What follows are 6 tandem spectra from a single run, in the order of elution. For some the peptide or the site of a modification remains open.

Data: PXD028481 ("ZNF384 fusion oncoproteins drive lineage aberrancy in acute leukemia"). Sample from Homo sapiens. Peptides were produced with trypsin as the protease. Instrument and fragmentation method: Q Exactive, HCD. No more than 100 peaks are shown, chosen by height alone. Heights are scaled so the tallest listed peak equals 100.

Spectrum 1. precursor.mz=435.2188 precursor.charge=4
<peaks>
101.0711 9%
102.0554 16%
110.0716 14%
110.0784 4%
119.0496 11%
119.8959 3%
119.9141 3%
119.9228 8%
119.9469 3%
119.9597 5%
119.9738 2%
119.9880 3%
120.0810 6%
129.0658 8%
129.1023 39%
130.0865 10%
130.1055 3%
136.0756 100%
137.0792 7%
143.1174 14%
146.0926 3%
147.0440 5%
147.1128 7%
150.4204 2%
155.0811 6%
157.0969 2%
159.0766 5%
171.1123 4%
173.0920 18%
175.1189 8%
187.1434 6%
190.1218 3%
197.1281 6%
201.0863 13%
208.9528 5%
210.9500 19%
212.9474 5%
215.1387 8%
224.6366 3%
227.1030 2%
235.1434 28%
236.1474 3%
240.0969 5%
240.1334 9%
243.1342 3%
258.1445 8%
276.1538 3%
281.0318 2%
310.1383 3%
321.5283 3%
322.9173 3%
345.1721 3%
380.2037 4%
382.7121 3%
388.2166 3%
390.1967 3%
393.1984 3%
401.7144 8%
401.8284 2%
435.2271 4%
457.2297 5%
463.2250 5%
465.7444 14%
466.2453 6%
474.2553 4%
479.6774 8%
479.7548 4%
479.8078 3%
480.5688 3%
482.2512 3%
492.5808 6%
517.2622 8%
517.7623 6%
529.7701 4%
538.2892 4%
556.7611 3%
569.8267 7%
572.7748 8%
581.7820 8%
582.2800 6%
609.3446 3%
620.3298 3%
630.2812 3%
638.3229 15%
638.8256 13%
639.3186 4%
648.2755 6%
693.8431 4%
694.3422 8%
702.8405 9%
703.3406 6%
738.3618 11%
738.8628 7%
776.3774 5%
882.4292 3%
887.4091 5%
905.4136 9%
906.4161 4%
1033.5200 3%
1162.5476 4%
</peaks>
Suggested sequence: YVAEIEKEKEENEK (prob. 99%)
Formula: C75H120N18O29 | Matched intensity: 60% | Precursor neutral mass: 1736.846 Da
Annotation:
- y1 +K, 147.1128
- y2 +E, 276.1538
- y3 +N, 390.1967
- y5 +EE, 648.2755
- y6 +K, 776.3774
- y7 +E, 905.4136
- y8 +K, 1033.5200
- y8++, 517.2622
- y8+++, 345.1721
- y9 +E, 1162.5476
- y9++, 581.7820
- y10++ +I, 638.3229
- y11++ +E, 702.8405
- y12++ +A, 738.3618
- y12+++, 492.5808
- b4, 463.2250
- y1-H2O, 129.1023
- y1-NH3, 130.0865
- y2-H2O, 258.1445
- y5-H2O, 630.2812
- y7-H2O, 887.4091
- y9-H2O++, 572.7748
- y11-H2O++, 693.8431
- y11-NH3++, 694.3422
- a2, 235.1434
- internal VA-CO, 143.1174
- internal VA, 171.1123
- internal AE-CO, 173.0920
- internal AE, 201.0863
- internal EI-CO, 215.1387
- internal EI, 243.1342
- imm E, 102.0554
- imm Y, 136.0756
- y1-H2O isotope, 130.1055
- imm Y isotope, 137.0792
- a2 isotope, 236.1474
- y8++ isotope, 517.7623
- y9++ isotope, 582.2800
- y10++ isotope, 638.8256
- y11++ isotope, 703.3406
- y12++ isotope, 738.8628
- y7 isotope, 906.4161

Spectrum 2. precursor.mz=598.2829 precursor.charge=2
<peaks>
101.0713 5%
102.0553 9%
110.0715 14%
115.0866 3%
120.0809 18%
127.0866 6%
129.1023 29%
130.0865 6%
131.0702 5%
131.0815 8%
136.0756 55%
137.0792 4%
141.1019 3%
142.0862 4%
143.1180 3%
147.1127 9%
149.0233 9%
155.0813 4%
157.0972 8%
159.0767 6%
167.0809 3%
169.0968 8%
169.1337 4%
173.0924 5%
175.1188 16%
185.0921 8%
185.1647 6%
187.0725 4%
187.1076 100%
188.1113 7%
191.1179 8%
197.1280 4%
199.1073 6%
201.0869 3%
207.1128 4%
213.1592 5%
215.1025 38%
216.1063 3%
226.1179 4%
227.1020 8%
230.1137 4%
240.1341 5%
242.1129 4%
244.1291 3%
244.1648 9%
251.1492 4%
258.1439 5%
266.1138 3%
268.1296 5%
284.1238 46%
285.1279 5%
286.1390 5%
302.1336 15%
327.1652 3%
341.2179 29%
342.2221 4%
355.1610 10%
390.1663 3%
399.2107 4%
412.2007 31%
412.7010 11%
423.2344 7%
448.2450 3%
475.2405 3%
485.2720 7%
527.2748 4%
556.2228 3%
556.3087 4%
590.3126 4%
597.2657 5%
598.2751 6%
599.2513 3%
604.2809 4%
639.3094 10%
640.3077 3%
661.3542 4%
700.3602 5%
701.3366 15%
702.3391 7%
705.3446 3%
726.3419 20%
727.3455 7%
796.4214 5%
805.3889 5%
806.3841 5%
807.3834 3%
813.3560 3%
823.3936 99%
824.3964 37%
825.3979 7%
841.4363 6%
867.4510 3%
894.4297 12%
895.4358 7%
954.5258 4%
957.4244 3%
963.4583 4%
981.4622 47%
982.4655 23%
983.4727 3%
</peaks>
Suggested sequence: DVSAPSSETFR (prob. 99%)
Formula: C50H78N14O20 | Matched intensity: 62% | Precursor neutral mass: 1194.551 Da
Annotation:
- y1 +R, 175.1188
- y3 +TF, 423.2344
- y5 +SE, 639.3094
- y6 +S, 726.3419
- y7 +P, 823.3936
- y7++, 412.2007
- y8 +A, 894.4297
- y9 +S, 981.4622
- b2 +DV, 215.1025
- b3 +S, 302.1336
- y7-H2O, 805.3889
- y9-H2O, 963.4583
- b3-H2O, 284.1238
- b4-H2O, 355.1610
- a2, 187.1076
- internal SA-CO, 131.0815
- internal AP-CO, 141.1019
- internal PS-CO, 157.0972
- internal SA, 159.0767
- internal PS-H2O, 167.0809
- internal AP, 169.0968
- internal PS, 185.0921
- internal VSA-H2O, 240.1341
- internal VSA, 258.1439
- imm E, 102.0553
- imm F, 120.0809
- a2 isotope, 188.1113
- b2 isotope, 216.1063
- b3-H2O isotope, 285.1279
- y7++ isotope, 412.7010
- y5 isotope, 640.3077
- y6 isotope, 727.3455
- y7 isotope, 824.3964
- y7 2nd isotope, 825.3979
- y8 isotope, 895.4358
- y9 isotope, 982.4655
- y9 2nd isotope, 983.4727

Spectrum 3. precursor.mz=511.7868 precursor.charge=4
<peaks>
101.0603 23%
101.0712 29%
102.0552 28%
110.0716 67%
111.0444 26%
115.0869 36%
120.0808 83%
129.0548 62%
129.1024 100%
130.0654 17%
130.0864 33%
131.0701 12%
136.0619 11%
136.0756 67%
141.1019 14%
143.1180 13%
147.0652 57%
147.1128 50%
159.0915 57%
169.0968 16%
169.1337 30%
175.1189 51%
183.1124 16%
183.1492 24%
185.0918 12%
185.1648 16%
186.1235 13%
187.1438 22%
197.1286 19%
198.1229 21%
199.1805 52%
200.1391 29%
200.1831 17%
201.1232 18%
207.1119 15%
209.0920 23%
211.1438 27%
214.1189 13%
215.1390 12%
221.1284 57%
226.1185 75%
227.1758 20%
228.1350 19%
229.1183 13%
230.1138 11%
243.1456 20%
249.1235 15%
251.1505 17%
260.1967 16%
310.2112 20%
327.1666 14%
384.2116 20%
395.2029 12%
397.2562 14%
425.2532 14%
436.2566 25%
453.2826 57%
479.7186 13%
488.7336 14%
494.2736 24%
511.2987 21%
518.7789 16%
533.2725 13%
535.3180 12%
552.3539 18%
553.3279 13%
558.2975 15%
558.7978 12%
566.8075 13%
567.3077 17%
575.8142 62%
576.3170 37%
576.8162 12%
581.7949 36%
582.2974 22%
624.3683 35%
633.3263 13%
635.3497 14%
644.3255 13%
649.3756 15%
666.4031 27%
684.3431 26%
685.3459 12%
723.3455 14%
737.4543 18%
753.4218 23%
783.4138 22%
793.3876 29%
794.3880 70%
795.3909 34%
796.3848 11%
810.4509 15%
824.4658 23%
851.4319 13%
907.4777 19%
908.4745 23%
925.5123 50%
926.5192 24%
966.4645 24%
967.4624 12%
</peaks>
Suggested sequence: NKPIVNIDPQTAELNHLK (prob. 99%)
Formula: C90H150N26O28 | Matched intensity: 35% | Precursor neutral mass: 2043.118 Da
Annotation:
- y1 +K, 147.1128
- y2 +L, 260.1967
- y3 +H, 397.2562
- y6 +ELN, 753.4218
- y7 +A, 824.4658
- y8 +T, 925.5123
- y10++ +PQ, 575.8142
- y10+++, 384.2116
- y11++ +D, 633.3263
- b2 +NK, 243.1456
- b4 +PI, 453.2826
- b5 +V, 552.3539
- y1-H2O, 129.1024
- y1-NH3, 130.0864
- y4-NH3, 494.2736
- y9-NH3++, 518.7789
- y10-H2O++, 566.8075
- y10-NH3++, 567.3077
- b2-NH3, 226.1185
- b4-NH3, 436.2566
- b5-NH3, 535.3180
- internal PIV, 310.2112
- internal PQT, 327.1666
- imm Q, 101.0712
- imm E, 102.0552
- imm H, 110.0716
- y10++ isotope, 576.3170
- y10++ 2nd isotope, 576.8162
- y8 isotope, 926.5192

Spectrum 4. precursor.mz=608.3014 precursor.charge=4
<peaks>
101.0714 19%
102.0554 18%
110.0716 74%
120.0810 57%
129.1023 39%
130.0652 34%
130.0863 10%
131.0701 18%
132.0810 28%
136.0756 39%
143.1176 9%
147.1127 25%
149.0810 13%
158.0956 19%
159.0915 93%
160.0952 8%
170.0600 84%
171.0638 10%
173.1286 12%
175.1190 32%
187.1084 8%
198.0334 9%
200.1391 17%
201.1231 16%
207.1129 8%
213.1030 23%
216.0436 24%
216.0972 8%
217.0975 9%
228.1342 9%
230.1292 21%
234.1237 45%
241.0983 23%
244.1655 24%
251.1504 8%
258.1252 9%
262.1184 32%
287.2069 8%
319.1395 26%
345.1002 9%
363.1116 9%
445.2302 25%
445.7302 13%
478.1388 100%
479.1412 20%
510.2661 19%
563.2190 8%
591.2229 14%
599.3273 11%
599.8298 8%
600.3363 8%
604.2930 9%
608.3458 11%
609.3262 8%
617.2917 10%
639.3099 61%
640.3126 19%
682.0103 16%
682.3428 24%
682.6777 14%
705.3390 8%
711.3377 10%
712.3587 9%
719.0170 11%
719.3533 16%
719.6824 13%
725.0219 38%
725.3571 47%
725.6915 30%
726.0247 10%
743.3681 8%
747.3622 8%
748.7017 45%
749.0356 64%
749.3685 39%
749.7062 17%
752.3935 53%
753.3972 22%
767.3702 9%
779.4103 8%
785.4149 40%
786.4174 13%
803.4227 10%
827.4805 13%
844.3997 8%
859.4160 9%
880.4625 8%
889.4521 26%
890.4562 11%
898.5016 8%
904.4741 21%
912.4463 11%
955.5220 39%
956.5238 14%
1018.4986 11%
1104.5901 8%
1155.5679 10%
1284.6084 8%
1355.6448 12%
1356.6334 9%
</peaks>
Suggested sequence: WAETVRPEEVSQEHIETAYR (prob. 99%)
Formula: C106H160N30O36 | Matched intensity: 44% | Precursor neutral mass: 2429.176 Da
Annotation:
- y1 +R, 175.1190
- y4 +TAY, 510.2661
- y5 +E, 639.3099
- y6 +I, 752.3935
- y7 +H, 889.4521
- y7++, 445.2302
- y8 +E, 1018.4986
- y10++ +SQ, 617.2917
- y14++, 844.3997
- y17+++ +TVR, 682.0103
- y18+++ +E, 725.0219
- y19+++ +A, 748.7017
- b2 +WA, 258.1252
- a2, 230.1292
- imm Q, 101.0714
- imm E, 102.0554
- imm H, 110.0716
- imm Y, 136.0756
- imm W, 159.0915
- imm W isotope, 160.0952
- y7++ isotope, 445.7302
- y5 isotope, 640.3126
- y17+++ isotope, 682.3428
- y17+++ 2nd isotope, 682.6777
- y18+++ isotope, 725.3571
- y18+++ 2nd isotope, 725.6915
- y18+++ 3rd isotope, 726.0247
- y19+++ isotope, 749.0356
- y19+++ 2nd isotope, 749.3685
- y19+++ 3rd isotope, 749.7062
- y6 isotope, 753.3972
- y7 isotope, 890.4562
Probably co-isolated: NFGIGQDIQPK/2 at m/z 608.82, with y1 147.1127, y2 244.1655, b2 262.1184, b3 319.1395, y5 600.3363, y7 785.4149, y8 898.5016, y9 955.5220

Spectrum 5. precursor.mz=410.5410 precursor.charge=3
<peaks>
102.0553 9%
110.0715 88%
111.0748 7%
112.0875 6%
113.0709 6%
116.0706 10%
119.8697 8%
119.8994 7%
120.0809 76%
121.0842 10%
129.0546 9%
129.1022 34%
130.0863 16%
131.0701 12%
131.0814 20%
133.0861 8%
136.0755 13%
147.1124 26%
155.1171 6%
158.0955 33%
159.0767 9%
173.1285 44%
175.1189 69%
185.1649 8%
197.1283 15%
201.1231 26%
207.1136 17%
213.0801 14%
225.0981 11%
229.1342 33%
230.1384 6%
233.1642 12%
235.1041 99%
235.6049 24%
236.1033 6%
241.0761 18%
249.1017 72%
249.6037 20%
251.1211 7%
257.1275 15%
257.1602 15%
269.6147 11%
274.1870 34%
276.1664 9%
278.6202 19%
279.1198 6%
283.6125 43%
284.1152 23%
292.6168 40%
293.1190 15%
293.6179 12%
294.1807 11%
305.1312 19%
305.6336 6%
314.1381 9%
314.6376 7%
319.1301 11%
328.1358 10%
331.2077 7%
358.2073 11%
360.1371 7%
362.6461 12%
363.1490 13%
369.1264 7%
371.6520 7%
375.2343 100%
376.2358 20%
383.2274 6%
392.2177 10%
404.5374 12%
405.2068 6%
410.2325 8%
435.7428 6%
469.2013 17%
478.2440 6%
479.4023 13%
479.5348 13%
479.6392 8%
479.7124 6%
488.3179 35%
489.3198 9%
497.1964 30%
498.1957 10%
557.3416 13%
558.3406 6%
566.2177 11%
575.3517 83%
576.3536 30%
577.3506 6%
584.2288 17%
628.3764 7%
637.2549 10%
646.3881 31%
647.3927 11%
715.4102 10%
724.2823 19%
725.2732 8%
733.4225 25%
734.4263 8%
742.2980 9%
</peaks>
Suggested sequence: EGYYATGLLSR (prob. 75%); else other (prob. 25%)
Precursor neutral mass: 1228.601 Da
Annotation:
- y1 +R, 175.1189
- y3 +LS, 375.2343
- y4 +L, 488.3179
- y6 +TG, 646.3881
- b5, 584.2288
- b7 +TG, 742.2980
- y3-NH3, 358.2073
- y6-H2O, 628.3764
- b5-H2O, 566.2177
- b7-H2O, 724.2823
- a1, 102.0553
- a2, 159.0767
- precursor-H2O+++, 404.5374
- imm R-NH3, 112.0875
- imm Y, 136.0755
- y3 isotope, 376.2358
- y4 isotope, 489.3198
- y6 isotope, 647.3927

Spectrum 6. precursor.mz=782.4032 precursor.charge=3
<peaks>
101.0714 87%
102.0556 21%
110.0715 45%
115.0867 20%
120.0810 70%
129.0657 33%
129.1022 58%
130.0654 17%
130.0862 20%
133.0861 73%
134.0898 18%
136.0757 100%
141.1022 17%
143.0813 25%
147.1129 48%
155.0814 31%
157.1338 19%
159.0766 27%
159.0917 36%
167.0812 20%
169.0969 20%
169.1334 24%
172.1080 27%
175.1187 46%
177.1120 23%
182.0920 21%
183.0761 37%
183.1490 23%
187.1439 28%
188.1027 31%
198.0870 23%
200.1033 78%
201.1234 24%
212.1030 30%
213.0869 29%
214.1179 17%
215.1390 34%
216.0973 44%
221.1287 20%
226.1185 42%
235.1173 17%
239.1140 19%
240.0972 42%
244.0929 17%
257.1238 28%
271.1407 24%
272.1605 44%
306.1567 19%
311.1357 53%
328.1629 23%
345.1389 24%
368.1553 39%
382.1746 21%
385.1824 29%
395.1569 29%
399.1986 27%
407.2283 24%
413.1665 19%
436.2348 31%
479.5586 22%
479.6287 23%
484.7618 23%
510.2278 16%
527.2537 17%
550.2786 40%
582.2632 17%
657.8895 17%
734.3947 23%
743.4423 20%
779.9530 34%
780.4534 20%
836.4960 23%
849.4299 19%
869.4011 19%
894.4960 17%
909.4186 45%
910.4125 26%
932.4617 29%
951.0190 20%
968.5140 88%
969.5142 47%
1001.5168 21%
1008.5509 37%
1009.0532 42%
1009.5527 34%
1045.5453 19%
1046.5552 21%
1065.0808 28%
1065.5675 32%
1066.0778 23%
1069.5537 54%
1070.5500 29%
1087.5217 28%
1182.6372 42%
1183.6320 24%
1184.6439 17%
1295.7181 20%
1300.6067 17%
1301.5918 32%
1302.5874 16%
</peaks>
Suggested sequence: QAETLTQDYIITPHALPMFR (prob. 90%)
Formula: C106H165N27O31S | Matched intensity: 36% | Precursor neutral mass: 2344.188 Da
Annotation:
- y1 +R, 175.1187
- y4 +PMF, 550.2786
- y6 +AL, 734.3947
- y7++ +H, 436.2348
- y8 +P, 968.5140
- y8++, 484.7618
- y9 +T, 1069.5537
- y10 +I, 1182.6372
- y11 +I, 1295.7181
- b2 +QA, 200.1033
- b2-H2O, 182.0920
- b2-NH3, 183.0761
- b3-H2O, 311.1357
- b4-NH3, 413.1665
- b8-H2O, 869.4011
- a1, 101.0714
- a2, 172.1080
- internal PHA, 306.1567
- internal TQD, 345.1389
- imm E, 102.0556
- imm H, 110.0715
- imm F, 120.0810
- imm Y, 136.0757
- y8 isotope, 969.5142
- y9 isotope, 1070.5500
- y10 isotope, 1183.6320
- y10 2nd isotope, 1184.6439